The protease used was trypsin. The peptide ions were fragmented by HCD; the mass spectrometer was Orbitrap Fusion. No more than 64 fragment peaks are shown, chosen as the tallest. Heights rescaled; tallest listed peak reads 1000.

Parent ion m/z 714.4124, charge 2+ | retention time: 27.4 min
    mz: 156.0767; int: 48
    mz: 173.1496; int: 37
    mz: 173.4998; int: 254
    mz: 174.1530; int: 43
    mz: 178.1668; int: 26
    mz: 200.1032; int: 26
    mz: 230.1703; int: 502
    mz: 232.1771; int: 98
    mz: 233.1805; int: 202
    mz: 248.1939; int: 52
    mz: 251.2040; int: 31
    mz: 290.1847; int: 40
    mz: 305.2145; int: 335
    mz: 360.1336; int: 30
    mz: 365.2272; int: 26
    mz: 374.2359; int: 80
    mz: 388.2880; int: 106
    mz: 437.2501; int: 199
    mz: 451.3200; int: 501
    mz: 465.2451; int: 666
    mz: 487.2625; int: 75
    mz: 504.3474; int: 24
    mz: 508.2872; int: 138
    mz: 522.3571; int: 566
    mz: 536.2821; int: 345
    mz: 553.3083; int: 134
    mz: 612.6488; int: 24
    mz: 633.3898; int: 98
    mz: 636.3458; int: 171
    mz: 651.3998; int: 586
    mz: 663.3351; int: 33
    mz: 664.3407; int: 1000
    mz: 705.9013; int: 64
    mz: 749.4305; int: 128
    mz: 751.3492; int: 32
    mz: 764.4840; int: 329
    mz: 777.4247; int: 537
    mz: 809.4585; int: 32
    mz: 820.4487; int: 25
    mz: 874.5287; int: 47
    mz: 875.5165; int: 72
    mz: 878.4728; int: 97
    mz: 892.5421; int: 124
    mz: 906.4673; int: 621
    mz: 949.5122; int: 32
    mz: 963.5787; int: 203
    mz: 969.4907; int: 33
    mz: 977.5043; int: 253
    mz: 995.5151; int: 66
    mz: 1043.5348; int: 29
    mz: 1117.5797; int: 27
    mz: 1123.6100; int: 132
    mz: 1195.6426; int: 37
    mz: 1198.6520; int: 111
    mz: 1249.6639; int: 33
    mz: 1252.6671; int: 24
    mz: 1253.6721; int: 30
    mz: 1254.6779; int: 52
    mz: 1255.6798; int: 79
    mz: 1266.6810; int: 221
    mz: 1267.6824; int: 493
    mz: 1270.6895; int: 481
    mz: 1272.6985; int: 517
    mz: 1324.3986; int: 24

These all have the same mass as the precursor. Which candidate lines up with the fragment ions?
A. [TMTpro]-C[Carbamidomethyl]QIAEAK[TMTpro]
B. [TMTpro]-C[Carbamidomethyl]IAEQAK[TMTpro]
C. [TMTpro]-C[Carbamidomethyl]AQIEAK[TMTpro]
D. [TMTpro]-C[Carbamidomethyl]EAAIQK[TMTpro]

C, i.e. [TMTpro]-C[Carbamidomethyl]AQIEAK[TMTpro]. b and y ion matches: 8 for A, 6 for B, 12 for C and 4 for D.

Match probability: 99%
Peak annotations:
internal-AQ 200.1032
intact tag 305.2145
y4-NH3²⁺ 374.2359
a1 437.2501
y1 451.3200
b1 465.2451
y2-H2O 504.3474
a2 508.2872
y2 522.3571
b2 536.2821
y3-H2O 633.3898
a3 636.3458
y3 651.3998
b3 664.3407
precursor-NH3²⁺ 705.9013
a4 749.4305
y4 764.4840
b4 777.4247
y5-H2O 874.5287
y5-NH3 875.5165
a5 878.4728
y5 892.5421
b5 906.4673
a6 949.5122
y6 963.5787
b6 977.5043